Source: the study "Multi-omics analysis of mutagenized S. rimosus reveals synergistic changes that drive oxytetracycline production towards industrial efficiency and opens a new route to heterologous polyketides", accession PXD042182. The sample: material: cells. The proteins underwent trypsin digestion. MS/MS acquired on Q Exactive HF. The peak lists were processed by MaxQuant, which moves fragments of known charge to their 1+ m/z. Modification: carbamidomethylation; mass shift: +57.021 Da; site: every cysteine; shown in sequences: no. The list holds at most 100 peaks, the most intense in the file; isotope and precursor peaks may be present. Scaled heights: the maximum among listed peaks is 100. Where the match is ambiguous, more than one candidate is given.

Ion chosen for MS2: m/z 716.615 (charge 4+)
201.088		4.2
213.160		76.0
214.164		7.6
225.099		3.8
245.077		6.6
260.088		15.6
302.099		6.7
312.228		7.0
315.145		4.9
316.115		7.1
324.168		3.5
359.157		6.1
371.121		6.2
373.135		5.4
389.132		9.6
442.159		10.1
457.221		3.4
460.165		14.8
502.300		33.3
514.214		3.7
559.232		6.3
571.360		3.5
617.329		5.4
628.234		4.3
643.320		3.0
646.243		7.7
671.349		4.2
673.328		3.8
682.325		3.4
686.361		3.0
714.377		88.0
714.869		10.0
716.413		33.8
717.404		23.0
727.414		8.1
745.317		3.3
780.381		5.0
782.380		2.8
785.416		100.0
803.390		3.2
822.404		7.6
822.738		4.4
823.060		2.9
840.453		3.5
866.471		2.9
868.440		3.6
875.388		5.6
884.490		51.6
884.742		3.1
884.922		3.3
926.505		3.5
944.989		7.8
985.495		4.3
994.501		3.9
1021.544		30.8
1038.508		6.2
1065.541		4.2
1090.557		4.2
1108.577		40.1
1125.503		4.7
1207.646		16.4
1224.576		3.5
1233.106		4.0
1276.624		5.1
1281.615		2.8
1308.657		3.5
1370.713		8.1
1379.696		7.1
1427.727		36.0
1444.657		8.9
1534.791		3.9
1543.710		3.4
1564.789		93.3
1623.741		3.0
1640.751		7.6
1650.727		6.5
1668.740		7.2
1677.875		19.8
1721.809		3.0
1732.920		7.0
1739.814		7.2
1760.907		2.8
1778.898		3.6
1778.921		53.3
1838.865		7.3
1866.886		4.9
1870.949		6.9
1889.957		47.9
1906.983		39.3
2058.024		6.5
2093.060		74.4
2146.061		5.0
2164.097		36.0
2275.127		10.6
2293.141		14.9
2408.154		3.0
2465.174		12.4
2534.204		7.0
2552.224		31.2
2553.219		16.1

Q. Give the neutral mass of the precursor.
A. Neutral mass: 2862.431 Da; formula: (m/z − 1.00728) × 4.

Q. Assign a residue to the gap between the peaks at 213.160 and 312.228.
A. The distance between the peaks is 99.068, which fits the residue mass of valine (V), 99.068.

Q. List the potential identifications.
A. VIVSGDEAWQTIHGYVSHVAPDLVDR
Match confidence: firm, 99%

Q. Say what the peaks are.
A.
| m/z | ion |
|---|---|
| 201.088 | internal EA |
| 213.160 | b2 |
| 214.164 | b2 M+1 |
| 225.099 | internal SH |
| 245.077 | internal DE |
| 260.088 | internal SGD |
| 302.099 | internal GDE |
| 312.228 | b3 |
| 315.145 | internal WQ |
| 316.115 | internal DEA |
| 324.168 | internal VSH |
| 359.157 | internal VSGD |
| 373.135 | internal GDEA |
| 389.132 | internal SGDE |
| 457.221 | internal HGYV |
| 502.300 | y4 |
| 617.329 | y5 |
| 714.377 | y6 |
| 785.416 | y7 |
| 803.390 | y21(3+) |
| 822.404 | y22(3+) |
| 822.738 | y22(3+) M+1 |
| 866.471 | y8-18 |
| 884.490 | y8 |
| 944.989 | y17-18(2+) |
| 1021.544 | y9 |
| 1090.557 | y10-18 |
| 1108.577 | y10 |
| 1207.646 | y11 |
| 1224.576 | y22-17(2+) |
| 1233.106 | y22(2+) |
| 1276.624 | y23(2+) |
| 1370.713 | y12 |
| 1427.727 | y13 |
| 1564.789 | y14 |
| 1677.875 | y15 |
| 1760.907 | y16-18 |
| 1778.921 | y16 |
| 1889.957 | y17-17 |
| 1906.983 | y17 |
| 2093.060 | y18 |
| 2164.097 | y19 |
| 2275.127 | y20-18 |
| 2293.141 | y20 |
| 2408.154 | y21 |
| 2465.174 | y22 |
| 2534.204 | y23-18 |
| 2552.224 | y23 |
| 2553.219 | y23 M+1 |

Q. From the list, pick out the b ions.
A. b2 and b3.